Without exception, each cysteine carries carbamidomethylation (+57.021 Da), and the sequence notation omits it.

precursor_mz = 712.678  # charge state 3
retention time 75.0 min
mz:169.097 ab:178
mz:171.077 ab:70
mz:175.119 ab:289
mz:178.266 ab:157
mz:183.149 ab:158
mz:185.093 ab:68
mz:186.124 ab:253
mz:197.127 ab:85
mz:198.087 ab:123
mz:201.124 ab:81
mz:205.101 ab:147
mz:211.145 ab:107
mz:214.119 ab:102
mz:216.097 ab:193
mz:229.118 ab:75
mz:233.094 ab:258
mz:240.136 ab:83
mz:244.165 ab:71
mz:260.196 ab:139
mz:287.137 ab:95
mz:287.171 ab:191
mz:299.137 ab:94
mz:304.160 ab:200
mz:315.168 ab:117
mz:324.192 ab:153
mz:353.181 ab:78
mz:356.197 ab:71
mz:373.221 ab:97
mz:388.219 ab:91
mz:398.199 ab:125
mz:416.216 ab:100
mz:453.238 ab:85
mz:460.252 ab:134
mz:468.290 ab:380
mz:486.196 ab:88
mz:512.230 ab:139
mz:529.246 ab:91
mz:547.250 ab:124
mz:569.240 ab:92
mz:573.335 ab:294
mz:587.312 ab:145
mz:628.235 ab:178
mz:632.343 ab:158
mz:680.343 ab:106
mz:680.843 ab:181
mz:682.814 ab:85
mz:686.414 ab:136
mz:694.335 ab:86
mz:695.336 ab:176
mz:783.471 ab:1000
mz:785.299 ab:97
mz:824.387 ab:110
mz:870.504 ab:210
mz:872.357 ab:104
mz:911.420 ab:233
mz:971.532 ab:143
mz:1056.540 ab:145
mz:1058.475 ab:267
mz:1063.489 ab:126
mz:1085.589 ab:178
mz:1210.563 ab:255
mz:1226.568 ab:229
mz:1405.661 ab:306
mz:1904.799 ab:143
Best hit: HNM(ox)LGM(ox)SFTNTSPLLSPTR
Est. probability: 0.99
Competing matches: none close
Modified residues: oxidation on M3 and oxidation on M6
Formula: C90H146N26O30S2
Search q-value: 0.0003
Order taken from the database: H1-L4, G5-T9, N10-T11, P17-T18
Interpreted peaks: 175.119 y(1), 373.221 y(3), 460.252 y(4), 573.335 y(5), 287.171 y(5)++, 686.414 y(6), 783.471 y(7), 870.504 y(8), 1085.589 y(10), 512.230 b(4), 785.299 b(7)-H2O

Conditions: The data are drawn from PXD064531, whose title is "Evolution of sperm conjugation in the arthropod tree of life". Sample conditions: organism: Cuerna striata; material: spermatostyles (pooled from several males); extract: SDS-PAGE gel slice, in-gel tryptic digest; fraction: gel slice 3. The proteins underwent trypsin digestion. The instrument was Orbitrap Fusion Lumos.